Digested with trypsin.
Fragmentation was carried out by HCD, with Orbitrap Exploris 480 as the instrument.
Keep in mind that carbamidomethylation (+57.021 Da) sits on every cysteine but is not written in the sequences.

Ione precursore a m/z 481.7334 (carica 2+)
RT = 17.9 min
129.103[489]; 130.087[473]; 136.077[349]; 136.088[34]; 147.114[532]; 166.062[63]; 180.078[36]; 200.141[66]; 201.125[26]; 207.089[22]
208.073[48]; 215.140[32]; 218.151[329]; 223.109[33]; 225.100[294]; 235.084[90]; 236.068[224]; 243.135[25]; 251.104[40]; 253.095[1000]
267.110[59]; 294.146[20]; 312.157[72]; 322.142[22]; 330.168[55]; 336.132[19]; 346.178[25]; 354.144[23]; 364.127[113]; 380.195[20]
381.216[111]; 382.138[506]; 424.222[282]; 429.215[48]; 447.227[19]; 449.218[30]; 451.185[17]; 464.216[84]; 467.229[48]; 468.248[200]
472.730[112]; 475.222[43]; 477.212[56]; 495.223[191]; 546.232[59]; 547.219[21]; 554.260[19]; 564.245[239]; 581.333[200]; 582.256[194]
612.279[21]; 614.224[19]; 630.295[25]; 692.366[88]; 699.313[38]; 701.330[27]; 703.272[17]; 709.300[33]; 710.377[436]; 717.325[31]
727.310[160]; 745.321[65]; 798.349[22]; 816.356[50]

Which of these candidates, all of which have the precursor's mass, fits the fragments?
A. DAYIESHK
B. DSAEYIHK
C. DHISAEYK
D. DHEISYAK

D fits best. b and y ions matched in the spectrum: 3 for A, 3 for B, 5 for C and 13 for D.

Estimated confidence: near certain
Fragment matches:
ion	m/z
y1-H2O	129.103
y1-NH3	130.087
immonium Y	136.077
y1	147.114
y2-H2O	200.141
y2-NH3	201.125
int(EI-CO)	215.140
y2	218.151
int(SY-CO)	223.109
a2	225.100
b2-H2O	235.084
int(EI)	243.135
int(SY)	251.104
b2	253.095
int(HE)	267.110
int(EIS-H2O)	312.157
int(SYA)	322.142
int(EIS)	330.168
a3	354.144
b3-H2O	364.127
int(HEI)	380.195
y3	381.216
b3	382.138
y7++	424.222
a4	467.229
y4	468.248
p-H2O++	472.730
b4-H2O	477.212
b4	495.223
a5	554.260
b5-H2O	564.245
y5	581.333
b5	582.256
y6-H2O	692.366
y6	710.377
a6	717.325
b6-H2O	727.310
b6	745.321
b7-H2O	798.349
b7	816.356